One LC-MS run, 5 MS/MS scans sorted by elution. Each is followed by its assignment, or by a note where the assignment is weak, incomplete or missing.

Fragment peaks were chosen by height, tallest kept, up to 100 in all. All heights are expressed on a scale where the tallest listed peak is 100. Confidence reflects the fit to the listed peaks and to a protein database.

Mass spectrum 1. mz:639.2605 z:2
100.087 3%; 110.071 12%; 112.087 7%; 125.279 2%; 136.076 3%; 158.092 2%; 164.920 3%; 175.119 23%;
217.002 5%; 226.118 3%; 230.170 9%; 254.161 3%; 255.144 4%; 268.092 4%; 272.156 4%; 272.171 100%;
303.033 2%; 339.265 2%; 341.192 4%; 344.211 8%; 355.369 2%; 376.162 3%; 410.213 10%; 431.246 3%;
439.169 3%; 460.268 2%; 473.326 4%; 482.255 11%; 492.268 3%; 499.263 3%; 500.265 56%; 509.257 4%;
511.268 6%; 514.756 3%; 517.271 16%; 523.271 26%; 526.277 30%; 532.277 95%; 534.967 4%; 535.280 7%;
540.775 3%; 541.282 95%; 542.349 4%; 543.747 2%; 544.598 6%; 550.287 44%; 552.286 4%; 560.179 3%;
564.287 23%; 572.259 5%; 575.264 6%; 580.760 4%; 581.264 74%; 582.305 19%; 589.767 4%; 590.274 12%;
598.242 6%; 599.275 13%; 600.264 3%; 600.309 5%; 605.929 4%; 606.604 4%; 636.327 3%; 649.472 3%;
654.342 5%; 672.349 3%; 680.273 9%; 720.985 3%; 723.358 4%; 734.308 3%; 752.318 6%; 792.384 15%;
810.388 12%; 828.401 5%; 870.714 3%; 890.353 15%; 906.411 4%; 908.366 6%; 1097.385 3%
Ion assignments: 175.119: y1+ +R, 272.171: y2+ +P, 439.169: y3+ +S[Phospho], 680.273: y6+ +PGS, 344.211: b1+ +[TMT6plex]-N, 431.246: b2+ +S, 598.242: b3+ +S[Phospho], 752.318: b5+ +PG, 158.092: y1-NH3+, 254.161: y2-H2O+, 255.144: y2-NH3+, 341.192: y3-H3PO4+, 582.305: y6-H3PO4+, 500.265: b3-H3PO4+, 654.342: b5-H3PO4+, 734.308: b5-H2O+, 908.366: b7-H3PO4+, 590.274: parent-H3PO4++, 112.087: imm. R-NH3, 230.170: whole tag
Likeliest peptide: [TMT6plex]-NSS[Phospho]PGSS[Phospho]PR, probability 98%
PTMs: a TMT 6/10/11-plex tag on the N-terminus, phosphorylation on S3 and phosphorylation on S7 | Intensity explained: 31% | Cleavages seen: 7 of 8 | Residues whose order the peaks leave open: P4-G5

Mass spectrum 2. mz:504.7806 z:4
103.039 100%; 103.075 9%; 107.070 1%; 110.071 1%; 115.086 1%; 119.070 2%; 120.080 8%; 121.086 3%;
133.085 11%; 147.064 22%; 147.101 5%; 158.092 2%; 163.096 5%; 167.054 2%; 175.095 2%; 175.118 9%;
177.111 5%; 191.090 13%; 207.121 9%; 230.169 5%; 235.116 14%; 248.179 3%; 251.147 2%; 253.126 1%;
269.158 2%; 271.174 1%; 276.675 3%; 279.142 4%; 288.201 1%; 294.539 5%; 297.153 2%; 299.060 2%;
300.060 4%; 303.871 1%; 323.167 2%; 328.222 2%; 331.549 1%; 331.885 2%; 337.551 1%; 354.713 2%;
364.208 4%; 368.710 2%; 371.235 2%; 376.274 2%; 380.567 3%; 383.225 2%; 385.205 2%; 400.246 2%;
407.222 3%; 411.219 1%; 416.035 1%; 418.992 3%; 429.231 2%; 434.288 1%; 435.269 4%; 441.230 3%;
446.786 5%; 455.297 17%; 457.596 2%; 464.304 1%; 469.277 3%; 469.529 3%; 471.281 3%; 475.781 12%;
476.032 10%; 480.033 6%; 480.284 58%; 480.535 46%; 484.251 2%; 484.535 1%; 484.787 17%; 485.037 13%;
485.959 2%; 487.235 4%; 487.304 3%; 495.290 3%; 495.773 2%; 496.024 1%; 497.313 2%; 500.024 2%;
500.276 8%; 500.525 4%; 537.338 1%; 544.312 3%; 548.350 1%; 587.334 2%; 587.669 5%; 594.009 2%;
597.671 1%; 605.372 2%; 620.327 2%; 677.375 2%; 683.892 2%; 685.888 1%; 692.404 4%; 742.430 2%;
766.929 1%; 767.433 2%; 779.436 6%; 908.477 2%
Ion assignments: 175.118: y1+ +R, 288.201: y2+ +L, 435.269: y3+ +F, 548.350: y4+ +I, 605.372: y5+ +G, 692.404: y6+ +S, 779.436: y7+ +S, 908.477: y8+ +E, 683.892: y10++ +K[TMT6plex]T, 158.092: y1-NH3+, 271.174: y2-NH3+, 766.929: y12-H3PO4++, 276.675: b3-H3PO4++, 455.297: b4-H3PO4++, 495.290: b4-H2O++, 495.773: b4-NH3++, 685.888: b9-H3PO4++, 742.430: b10-H3PO4++, 480.284: parent-H3PO4++++, 500.276: parent-H2O++++, 500.525: parent-NH3++++, 120.080: imm. F, 230.169: whole tag, 480.535: parent-H3PO4++++ iso1, 767.433: y12-H3PO4++ iso1
Likeliest peptide: [TMT6plex]-RPS[Phospho]K[TMT6plex]TESSGIFLR, probability 90%; or [TMT6plex]-RPSK[TMT6plex]T[Phospho]ESSGIFLR, probability 10%
PTMs: a TMT 6/10/11-plex tag on the N-terminus, phosphorylation on S3 and a TMT 6/10/11-plex tag on K4 | Intensity explained: 34% | Cleavages seen: 9 of 12 | Residues whose order the peaks leave open: R1-S3, K4-T5

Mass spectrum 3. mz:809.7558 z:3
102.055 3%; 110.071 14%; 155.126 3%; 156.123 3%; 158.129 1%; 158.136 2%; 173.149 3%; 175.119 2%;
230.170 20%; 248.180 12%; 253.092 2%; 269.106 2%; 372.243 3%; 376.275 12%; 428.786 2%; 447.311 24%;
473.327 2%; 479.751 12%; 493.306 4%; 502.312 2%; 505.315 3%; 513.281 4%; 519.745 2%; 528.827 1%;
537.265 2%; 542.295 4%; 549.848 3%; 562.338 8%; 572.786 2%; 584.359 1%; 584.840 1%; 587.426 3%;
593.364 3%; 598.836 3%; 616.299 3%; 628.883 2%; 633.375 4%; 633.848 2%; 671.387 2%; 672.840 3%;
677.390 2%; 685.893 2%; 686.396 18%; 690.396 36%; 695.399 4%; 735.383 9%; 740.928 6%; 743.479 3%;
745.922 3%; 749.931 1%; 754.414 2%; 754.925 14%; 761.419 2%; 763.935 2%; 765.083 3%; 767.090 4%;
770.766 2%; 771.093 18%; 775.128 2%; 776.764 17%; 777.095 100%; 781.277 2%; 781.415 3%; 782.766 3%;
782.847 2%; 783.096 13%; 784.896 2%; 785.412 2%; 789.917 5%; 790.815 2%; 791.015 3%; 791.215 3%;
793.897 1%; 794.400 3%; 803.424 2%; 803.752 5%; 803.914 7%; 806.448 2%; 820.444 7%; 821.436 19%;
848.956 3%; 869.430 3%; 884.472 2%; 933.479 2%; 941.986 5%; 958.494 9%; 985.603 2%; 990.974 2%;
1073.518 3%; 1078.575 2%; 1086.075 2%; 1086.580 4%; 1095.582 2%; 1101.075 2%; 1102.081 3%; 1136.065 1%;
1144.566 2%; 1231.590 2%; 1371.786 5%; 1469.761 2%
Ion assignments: 376.275: y1+ +K[TMT6plex], 447.311: y2+ +A, 562.338: y3+ +D, 633.375: y4+ +A, 690.396: y5+ +G, 821.436: y6+ +M, 958.494: y7+ +H, 479.751: y7++, 1073.518: y8+ +D, 537.265: y8++, 1144.566: y9+ +A, 572.786: y9++, 1231.590: y10+ +S, 616.299: y10++, 672.840: y11++ +L, 793.897: y13++ +LE, 587.426: b1+ +[TMT6plex]-K[TMT6plex], 542.295: b5++, 598.836: b6++ +L, 1469.761: b9+ +SAD, 735.383: b9++, 803.914: b10++ +H, 869.430: b11++ +M, 990.974: b14++ +GAD, 803.424: y6-H2O+, 784.896: y13-H2O++, 743.479: b3-H3PO4+, 372.243: b3-H3PO4++, 428.786: b4-H3PO4++, 985.603: b5-H3PO4+, 493.306: b5-H3PO4++, 549.848: b6-H3PO4++, 593.364: b7-H3PO4++, 628.883: b8-H3PO4++, 1371.786: b9-H3PO4+, 686.396: b9-H3PO4++, 754.925: b10-H3PO4++, 820.444: b11-H3PO4++, 848.956: b12-H3PO4++, 884.472: b13-H3PO4++, 941.986: b14-H3PO4++, 777.095: parent-H3PO4+++, 803.752: parent-H2O+++, 253.092: int. DH, 269.106: int. HM, 102.055: imm. E, 110.071: imm. H, 230.170: whole tag
Likeliest peptide: [TMT6plex]-K[TMT6plex]SS[Phospho]LELSADHMGADAK[TMT6plex], probability 50%; or [TMT6plex]-K[TMT6plex]S[Phospho]SLELSADHMGADAK[TMT6plex], probability 45%

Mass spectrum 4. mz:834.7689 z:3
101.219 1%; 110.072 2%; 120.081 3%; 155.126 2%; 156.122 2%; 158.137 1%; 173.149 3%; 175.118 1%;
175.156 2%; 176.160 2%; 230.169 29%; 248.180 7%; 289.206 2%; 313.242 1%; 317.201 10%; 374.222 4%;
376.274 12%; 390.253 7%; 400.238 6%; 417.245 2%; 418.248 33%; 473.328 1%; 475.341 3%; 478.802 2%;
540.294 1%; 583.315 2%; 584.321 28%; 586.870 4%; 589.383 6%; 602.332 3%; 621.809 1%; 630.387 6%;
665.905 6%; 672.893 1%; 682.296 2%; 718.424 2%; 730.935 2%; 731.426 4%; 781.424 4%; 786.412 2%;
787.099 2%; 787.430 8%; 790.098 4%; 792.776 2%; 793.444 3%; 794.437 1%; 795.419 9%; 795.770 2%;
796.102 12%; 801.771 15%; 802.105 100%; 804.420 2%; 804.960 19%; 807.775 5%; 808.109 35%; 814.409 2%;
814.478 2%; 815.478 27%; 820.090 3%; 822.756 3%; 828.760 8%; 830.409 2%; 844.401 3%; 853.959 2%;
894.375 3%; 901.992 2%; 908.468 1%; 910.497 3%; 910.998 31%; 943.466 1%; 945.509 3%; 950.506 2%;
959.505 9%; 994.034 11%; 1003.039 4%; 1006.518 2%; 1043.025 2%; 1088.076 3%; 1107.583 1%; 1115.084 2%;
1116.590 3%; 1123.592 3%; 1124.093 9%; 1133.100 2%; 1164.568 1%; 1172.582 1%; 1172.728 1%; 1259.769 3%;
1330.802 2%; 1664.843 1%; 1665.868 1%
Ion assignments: 376.274: y1+ +K[TMT6plex], 475.341: y2+ +V, 589.383: y3+ +N, 718.424: y4+ +E, 815.478: y5+ +P, 1172.728: y6+ +K[TMT6plex], 586.870: y6++, 1259.769: y7+ +S, 630.387: y7++, 1330.802: y8+ +A, 665.905: y8++, 731.426: y9++ +M, 804.960: y10++ +F, 910.998: y12++ +PD, 1043.025: y14++ +PS[Phospho], 317.201: b1+ +[TMT6plex]-S, 418.248: b2+ +T, 682.296: b4+ +PS[Phospho], 894.375: b6+ +PD, 844.401: b11++, 853.959: y11-NH3++, 901.992: y12-H2O++, 945.509: y13-H3PO4++, 994.034: y14-H3PO4++, 400.238: b2-H2O+, 584.321: b4-H3PO4+, 943.466: b7-H3PO4+, 795.419: b11-H3PO4++, 908.468: b13-H3PO4++, 289.206: a1+, 390.253: a2+, 802.105: parent-H3PO4+++, 828.760: parent-H2O+++, 120.081: imm. F, 230.169: whole tag
Likeliest peptide: [TMT6plex]-STPS[Phospho]PDFMASK[TMT6plex]PENVK[TMT6plex], probability 99%
PTMs: a TMT 6/10/11-plex tag on the N-terminus, phosphorylation on S4, a TMT 6/10/11-plex tag on K11 and a TMT 6/10/11-plex tag on K16 | Intensity explained: 66% | Cleavages seen: 13 of 15 | Residues whose order the peaks leave open: P3-S4, P5-D6

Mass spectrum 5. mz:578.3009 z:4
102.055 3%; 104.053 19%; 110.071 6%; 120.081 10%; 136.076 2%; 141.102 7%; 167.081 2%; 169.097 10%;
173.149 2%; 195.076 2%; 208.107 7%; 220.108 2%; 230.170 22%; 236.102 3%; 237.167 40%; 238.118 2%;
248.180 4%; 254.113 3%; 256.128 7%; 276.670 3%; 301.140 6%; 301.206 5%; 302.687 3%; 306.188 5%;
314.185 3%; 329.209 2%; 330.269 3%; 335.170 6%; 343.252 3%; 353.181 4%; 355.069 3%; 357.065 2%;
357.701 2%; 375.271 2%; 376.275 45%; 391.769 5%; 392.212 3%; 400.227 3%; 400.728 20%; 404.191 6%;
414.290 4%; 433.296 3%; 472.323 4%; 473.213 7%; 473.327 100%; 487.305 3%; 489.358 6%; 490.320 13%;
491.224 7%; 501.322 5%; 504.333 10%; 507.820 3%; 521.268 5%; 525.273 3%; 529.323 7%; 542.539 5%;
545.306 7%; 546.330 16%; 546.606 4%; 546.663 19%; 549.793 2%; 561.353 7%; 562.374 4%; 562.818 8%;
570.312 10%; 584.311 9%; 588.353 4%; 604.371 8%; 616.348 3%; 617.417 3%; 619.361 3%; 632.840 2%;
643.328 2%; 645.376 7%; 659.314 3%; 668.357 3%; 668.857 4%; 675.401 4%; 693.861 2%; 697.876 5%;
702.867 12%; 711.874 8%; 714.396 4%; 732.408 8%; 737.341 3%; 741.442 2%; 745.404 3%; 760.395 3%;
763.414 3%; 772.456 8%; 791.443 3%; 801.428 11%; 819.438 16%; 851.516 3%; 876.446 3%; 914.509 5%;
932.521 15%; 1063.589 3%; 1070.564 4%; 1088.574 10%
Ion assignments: 376.275: y1+ +K[TMT6plex], 473.327: y2+ +P, 237.167: y2++, 604.371: y3+ +M, 302.687: y3++, 675.401: y4+ +A, 772.456: y5+ +P, 562.818: y9++, 301.206: b1+ +[TMT6plex]-A, 414.290: b2+ +L, 501.322: b3+ +S, 588.353: b4+ +S, 645.376: b5+ +G, 732.408: b6+ +S, 819.438: b7+ +S, 932.521: b8+ +L, 714.396: b6-H2O+, 801.428: b7-H2O+, 914.509: b8-H2O+, 1088.574: b10-H3PO4+, 791.443: a7+, 141.102: int. PA-CO, 169.097: int. PA, 238.118: int. PAS-H2O, 256.128: int. PAS, 353.181: int. PPAS, 521.268: int. PPASPA, 104.053: imm. M, 230.170: whole tag
Likeliest peptide: [TMT6plex]-ALSSGSSLSS[Phospho]PPASPAMPK[TMT6plex], probability 75%; or [TMT6plex]-ALSSGSSLSSPPAS[Phospho]PAMPK[TMT6plex], probability 10%; or [TMT6plex]-ALSSGSSLS[Phospho]SPPASPAMPK[TMT6plex], probability 10%

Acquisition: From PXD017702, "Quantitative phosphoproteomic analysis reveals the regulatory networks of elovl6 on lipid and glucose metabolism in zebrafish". The material is from Danio rerio. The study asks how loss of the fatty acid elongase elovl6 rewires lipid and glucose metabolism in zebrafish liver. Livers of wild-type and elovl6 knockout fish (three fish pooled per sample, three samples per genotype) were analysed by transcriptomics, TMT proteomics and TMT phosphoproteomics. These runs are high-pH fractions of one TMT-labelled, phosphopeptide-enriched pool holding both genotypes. Conditions of this sample: material: liver; extract: IMAC phosphopeptide enrichment; tmt mix: wild type and elovl6 knockout livers. The digesting enzyme was trypsin. Instrument and fragmentation method: Q Exactive Plus, HCD.